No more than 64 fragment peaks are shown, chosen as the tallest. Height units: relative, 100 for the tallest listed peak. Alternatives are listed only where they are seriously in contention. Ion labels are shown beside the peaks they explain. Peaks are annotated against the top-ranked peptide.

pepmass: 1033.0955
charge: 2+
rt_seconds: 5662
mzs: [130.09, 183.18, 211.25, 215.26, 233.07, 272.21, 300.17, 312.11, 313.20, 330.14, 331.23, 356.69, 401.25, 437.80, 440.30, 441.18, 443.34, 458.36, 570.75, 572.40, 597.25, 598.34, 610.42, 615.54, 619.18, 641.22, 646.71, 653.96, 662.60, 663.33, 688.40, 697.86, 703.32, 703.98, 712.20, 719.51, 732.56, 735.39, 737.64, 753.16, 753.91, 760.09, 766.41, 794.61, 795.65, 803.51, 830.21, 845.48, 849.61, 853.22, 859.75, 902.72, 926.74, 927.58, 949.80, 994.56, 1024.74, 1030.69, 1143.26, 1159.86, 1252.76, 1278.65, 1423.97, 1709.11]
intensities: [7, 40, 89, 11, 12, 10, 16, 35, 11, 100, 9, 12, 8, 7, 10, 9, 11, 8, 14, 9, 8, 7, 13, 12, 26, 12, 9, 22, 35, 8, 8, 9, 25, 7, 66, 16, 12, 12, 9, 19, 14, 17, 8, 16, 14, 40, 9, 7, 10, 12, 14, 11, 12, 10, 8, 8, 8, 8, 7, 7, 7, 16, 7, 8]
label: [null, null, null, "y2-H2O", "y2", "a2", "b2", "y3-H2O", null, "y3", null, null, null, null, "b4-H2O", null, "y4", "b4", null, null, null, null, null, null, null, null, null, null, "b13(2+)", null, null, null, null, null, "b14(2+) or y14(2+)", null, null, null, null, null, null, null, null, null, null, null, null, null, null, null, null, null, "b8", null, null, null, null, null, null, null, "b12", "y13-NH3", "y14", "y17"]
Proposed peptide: WLGTLAQRPAASAVLSLPLT
Probability correct: 99%
Not ruled out: -
Modified residues: none
Monoisotopic mass: 2064.1732 Da
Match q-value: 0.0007
Measured neutral mass: 2064.176 Da
Order taken from the database: W1-L2, L5-A6, Q7-R8, P9-S12, V14-S16, L19-T20

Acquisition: Species: Methylorubrum extorquens PA1. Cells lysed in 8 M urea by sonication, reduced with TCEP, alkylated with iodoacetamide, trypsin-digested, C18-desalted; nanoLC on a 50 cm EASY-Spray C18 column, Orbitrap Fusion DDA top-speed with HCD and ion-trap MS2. Recorded for this sample: strain: PA1; material: bacterial cells. For digestion, trypsin was used. Instrument: Orbitrap Fusion, HCD. Fragment tolerance: 0.5 m/z.